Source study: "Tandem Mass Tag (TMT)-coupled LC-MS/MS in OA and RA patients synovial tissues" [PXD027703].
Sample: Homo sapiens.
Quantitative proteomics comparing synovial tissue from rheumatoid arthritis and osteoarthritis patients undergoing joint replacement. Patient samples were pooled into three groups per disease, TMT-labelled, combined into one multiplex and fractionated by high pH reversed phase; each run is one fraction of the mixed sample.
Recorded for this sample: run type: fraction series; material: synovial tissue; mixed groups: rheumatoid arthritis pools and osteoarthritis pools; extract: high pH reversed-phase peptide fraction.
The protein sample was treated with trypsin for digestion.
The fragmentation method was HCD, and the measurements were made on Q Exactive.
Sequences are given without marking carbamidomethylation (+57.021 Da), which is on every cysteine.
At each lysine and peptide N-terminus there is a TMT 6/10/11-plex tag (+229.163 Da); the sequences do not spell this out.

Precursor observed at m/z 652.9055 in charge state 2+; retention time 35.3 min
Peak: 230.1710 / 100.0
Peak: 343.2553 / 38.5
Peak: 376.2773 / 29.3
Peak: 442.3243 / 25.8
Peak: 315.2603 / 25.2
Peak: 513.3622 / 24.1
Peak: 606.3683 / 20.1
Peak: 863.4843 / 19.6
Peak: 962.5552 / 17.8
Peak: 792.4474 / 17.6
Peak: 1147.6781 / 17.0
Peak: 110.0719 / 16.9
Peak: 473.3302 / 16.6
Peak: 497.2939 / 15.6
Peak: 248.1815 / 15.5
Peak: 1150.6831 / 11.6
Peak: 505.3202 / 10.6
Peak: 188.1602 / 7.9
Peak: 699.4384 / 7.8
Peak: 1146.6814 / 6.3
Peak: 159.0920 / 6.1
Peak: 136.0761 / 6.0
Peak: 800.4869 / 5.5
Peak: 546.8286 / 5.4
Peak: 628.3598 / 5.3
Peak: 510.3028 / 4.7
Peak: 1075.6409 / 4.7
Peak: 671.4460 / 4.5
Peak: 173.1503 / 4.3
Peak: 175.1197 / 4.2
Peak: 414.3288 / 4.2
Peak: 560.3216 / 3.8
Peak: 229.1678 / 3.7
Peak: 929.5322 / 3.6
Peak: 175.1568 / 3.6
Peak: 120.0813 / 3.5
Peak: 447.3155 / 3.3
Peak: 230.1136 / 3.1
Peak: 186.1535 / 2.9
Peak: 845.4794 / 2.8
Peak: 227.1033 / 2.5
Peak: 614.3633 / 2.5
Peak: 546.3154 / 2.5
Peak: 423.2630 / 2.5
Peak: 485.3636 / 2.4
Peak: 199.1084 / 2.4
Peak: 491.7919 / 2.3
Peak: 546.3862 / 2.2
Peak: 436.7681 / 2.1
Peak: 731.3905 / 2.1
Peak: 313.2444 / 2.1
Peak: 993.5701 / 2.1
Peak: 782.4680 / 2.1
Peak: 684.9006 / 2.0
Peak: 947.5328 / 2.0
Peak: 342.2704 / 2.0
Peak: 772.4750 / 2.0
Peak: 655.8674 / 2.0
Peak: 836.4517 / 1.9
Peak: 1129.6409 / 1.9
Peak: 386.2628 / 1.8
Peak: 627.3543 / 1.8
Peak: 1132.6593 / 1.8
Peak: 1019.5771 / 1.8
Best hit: IVAWTEK (99%)
Precursor mass error: +4.5 ppm; Precursor neutral mass: 1303.796 Da; Stretches of unproven order: none
Peak labels:
immonium W 159.09
whole tag 230.17
a1 315.26
b1 343.26
y1 376.28
a2 414.33
b2 442.32
a3 485.36
y2 505.32
b3 513.36
y3 606.37
a4 671.45
b4 699.44
y4 792.45
b5 800.49
y5-H2O 845.48
y5 863.48
b6 929.53
y6 962.56